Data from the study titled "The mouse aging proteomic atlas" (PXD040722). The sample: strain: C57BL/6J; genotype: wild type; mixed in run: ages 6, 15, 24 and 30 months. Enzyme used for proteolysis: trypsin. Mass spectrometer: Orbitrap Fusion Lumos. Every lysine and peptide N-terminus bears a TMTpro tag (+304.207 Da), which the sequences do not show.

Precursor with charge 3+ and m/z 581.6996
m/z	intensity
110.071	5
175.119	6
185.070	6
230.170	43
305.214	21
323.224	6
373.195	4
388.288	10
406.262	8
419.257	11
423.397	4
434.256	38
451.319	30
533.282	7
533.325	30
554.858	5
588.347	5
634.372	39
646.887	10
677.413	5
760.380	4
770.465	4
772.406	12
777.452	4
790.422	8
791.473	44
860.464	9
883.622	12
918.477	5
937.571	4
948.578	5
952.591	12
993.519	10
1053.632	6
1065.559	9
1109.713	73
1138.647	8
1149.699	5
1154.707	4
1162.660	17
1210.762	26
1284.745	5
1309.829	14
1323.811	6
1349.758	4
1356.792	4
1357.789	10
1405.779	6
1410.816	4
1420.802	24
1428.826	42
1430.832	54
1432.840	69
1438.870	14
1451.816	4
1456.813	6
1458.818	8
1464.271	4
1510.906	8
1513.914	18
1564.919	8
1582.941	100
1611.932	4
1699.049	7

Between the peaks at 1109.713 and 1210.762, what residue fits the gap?
For a gap of 101.049, the match is threonine (T), with residue mass 101.048.

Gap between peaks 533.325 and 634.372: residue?
The gap is 101.047, which matches threonine (T), residue mass 101.048.

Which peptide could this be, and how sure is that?
EVTPEKK, probability 90%

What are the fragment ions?
cleaved tag 305.214
a1 406.262
b1 434.256
y1 451.319
b2 533.325
b3 634.372
b6^2 646.887
b5 860.464
y2 883.622
y4 1109.713
y5 1210.762
y6 1309.829